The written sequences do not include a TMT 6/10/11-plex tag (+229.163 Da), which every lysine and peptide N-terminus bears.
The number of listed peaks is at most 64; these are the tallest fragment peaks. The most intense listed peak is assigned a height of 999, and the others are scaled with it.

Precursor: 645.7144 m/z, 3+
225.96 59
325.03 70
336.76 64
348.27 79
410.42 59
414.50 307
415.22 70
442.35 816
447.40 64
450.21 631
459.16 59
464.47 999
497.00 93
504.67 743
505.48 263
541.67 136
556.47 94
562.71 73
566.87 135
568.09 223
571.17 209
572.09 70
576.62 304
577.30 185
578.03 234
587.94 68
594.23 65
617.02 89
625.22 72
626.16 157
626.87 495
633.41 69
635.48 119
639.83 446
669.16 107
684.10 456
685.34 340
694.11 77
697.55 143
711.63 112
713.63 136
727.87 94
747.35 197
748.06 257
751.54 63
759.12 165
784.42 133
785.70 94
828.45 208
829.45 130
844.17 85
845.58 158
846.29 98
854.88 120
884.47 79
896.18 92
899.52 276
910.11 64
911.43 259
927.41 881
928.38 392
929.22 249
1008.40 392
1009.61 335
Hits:
1. SR(me)GVGGAVPGAVLEPVAR - moderate
Precursor neutral mass: 1934.121 Da
Assignments:
* 414.50 = b7++
* 442.35 = y4+
* 459.16 = a2+
* 464.47 = b8++
* 504.67 = y10++
* 541.67 = b10++
* 571.17 = y5+
* 572.09 = y5+ 13C
* 576.62 = b11++
* 625.22 = b4-H2O+
* 626.87 = b12++
* 639.83 = parent-H2O+++
* 684.10 = y6+
* 747.35 = b14++
* 828.45 = b7+
* 829.45 = b7+ 13C
* 845.58 = b16++
* 911.43 = y9+
* 927.41 = b8+
* 928.38 = b8+ 13C
* 1008.40 = y10+

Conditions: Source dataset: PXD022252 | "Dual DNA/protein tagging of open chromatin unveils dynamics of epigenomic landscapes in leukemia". Organism(s): Homo sapiens. Recorded for this sample: material: nuclear lysate; extract: streptavidin enrichment of biotin-tagged chromatin proteins. The proteins had been digested by trypsin. Setup: LTQ Orbitrap, CID. The fragment scans are low resolution (about ±0.5 m/z).